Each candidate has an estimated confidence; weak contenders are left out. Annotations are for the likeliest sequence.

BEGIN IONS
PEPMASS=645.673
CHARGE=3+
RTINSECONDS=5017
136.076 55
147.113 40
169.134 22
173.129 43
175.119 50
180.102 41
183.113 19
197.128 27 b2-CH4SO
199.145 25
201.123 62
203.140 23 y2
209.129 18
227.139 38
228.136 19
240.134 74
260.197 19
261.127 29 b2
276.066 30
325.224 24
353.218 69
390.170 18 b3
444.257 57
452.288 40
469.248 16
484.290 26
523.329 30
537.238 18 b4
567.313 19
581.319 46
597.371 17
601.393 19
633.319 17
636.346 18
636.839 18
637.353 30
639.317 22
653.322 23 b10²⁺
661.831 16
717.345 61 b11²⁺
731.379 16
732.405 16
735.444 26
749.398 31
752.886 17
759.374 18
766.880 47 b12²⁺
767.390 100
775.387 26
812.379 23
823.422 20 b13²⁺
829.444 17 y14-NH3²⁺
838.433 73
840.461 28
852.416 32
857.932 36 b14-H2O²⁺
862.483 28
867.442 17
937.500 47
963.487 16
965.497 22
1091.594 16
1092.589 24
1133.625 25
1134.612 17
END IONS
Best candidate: IM[Oxidation]EFIKENHFQVLSLA 90%
Modified residues: oxidation on M2; Elemental formula: C89H139N21O25S; Monoisotopic mass: 1933.9972 Da; Bonds covered: 8 of 15; Taxon: Mus musculus; Measured neutral mass: 1933.997 Da

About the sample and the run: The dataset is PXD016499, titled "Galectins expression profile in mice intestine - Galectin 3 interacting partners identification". The biological material was derived from Mus musculus. Enzyme: trypsin. These are HCD spectra.